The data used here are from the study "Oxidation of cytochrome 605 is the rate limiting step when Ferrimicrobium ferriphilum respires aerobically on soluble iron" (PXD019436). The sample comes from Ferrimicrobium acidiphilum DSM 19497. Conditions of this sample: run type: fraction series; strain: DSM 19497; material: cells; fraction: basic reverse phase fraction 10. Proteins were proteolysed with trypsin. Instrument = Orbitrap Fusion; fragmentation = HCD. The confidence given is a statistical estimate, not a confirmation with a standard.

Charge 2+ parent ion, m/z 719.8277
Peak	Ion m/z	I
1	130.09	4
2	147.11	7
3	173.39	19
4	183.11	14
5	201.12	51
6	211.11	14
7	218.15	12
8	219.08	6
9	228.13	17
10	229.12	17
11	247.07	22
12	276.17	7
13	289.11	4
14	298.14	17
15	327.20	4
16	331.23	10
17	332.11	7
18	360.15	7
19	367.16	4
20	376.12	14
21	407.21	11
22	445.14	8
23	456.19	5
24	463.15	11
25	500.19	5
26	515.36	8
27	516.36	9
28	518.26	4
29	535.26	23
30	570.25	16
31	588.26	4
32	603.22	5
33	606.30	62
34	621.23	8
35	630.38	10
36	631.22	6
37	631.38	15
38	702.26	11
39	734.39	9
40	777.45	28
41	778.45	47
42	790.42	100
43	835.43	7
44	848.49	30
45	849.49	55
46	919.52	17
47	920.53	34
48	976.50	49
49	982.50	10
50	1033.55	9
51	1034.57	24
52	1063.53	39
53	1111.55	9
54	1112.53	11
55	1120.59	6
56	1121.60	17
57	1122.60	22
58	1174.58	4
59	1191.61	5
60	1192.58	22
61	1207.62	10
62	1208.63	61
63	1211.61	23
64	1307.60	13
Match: MDESWALAQMTR
Probability correct: 0.99
Molecular formula: C60H95N17O20S2 | Monoisotopic mass: 1437.6381 Da | Mass error: +1.9 ppm | Share of listed intensity explained: 36% | Backbone bonds with an ion: 9 of 11 | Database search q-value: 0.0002 | Organism: Ferrimicrobium acidiphilum | Residues the ladder does not order: A6-L7, T11-R12
Interpreted peaks:
ion	m/z
a2	219.08
b2	247.07
y2	276.17
int DES	332.11
b3	376.12
y3	407.21
b4-H2O	445.14
b4	463.15
y4	535.26
y5	606.30
b5-H2O	631.22
b6-H2O	702.26
y7	790.42
y8	976.50
y9	1063.53
y10	1192.58
y11	1307.60
Likely also present: EVSSNAAFDALLAK/2 at m/z 718.37, with y1 147.11, y2 218.15, b2 229.12, y3 331.23, y5 515.36, b6 588.26, y6 630.38, y7 777.45, y8 848.49, y9 919.52, y12 1207.62